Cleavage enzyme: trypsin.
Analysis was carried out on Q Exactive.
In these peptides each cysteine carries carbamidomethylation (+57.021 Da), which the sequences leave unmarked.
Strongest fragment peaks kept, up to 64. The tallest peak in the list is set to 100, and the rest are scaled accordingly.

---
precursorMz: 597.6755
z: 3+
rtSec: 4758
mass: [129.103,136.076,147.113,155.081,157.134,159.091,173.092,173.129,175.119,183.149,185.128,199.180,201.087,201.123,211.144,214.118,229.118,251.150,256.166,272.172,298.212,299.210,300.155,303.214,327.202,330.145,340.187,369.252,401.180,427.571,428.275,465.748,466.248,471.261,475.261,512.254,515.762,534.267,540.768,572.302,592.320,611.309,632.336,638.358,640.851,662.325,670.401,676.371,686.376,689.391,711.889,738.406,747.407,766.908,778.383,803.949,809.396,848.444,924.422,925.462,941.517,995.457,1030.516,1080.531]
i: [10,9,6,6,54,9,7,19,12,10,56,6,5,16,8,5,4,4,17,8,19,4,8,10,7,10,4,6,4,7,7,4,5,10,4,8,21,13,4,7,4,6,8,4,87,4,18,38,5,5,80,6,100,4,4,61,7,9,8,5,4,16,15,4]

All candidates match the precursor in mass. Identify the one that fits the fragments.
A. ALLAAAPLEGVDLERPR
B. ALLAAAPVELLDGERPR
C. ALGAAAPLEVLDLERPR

Option: A; peptide: ALLAAAPLEGVDLERPR.

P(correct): 99%
Identified fragments: {"a2": 157.134, "y1": 175.119, "internal-PL-CO": 183.149, "b2": 185.128, "internal-DL-CO": 201.123, "internal-PL": 211.144, "internal-AAA": 214.118, "internal-DL": 229.118, "internal-LAA": 256.166, "y2": 272.172, "b3": 298.212, "internal-LEG": 300.155, "internal-LAAA": 327.202, "internal-PLE": 340.187, "b4": 369.252, "y3": 428.275, "y8²⁺": 471.261, "y10²⁺": 592.320, "y11-NH3²⁺": 632.336, "y11²⁺": 640.851, "y5": 670.401, "y12²⁺": 676.371, "y13²⁺": 711.889, "y14-H2O²⁺": 738.406, "y14²⁺": 747.407, "y15²⁺": 803.949, "y8": 941.517}